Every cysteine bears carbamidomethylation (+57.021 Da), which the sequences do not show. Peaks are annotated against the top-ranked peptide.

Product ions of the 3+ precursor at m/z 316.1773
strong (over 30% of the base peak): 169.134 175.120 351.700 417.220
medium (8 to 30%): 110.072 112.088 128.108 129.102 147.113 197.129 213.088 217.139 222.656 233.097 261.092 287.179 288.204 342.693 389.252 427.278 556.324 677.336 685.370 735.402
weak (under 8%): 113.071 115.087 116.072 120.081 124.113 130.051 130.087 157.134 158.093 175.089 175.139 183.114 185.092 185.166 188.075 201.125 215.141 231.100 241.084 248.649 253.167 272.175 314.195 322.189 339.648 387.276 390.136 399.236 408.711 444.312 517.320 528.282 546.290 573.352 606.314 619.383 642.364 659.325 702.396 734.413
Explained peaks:
  112.09 immonium R-17
  158.09 y1-17
  175.12 y1
  217.14 a2
  222.66 y3(2+)
  233.10 internal ME-28
  261.09 internal ME
  287.18 y4(2+)
  288.20 y2
  342.69 y5-18(2+)
  351.70 y5(2+)
  390.14 internal MEE
  399.24 internal ERL
  408.71 y6-17(2+)
  417.22 y6(2+)
  427.28 y3-17
  444.31 y3
  528.28 internal EERL
  556.32 y4-17
  573.35 y4
  659.33 b5
  685.37 y5-17
  702.40 y5
Leading candidate: LMEERLR
Certainty: 99%
PTMs: none
Error: +3.7 ppm
Intensity explained: 60%
Cleavages seen: 6 of 6
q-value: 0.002
Protein match: Coiled-coil domain-containing protein 154 (CCDC154, A6NI56)
Position in protein: 289-295
Taxon: Homo sapiens
Specificity: one end was not made by the enzyme
Stretches of unproven order: none

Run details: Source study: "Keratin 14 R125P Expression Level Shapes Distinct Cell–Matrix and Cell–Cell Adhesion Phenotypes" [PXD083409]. Sample species: Homo sapiens. Sample details: material: integrin adhesion complexes from keratinocytes; time: 72 h culture; extract: DTBP-crosslinked integrin adhesion complex isolation, in-gel trypsin digestion. enzyme=trypsin. Data were collected on Q Exactive HF.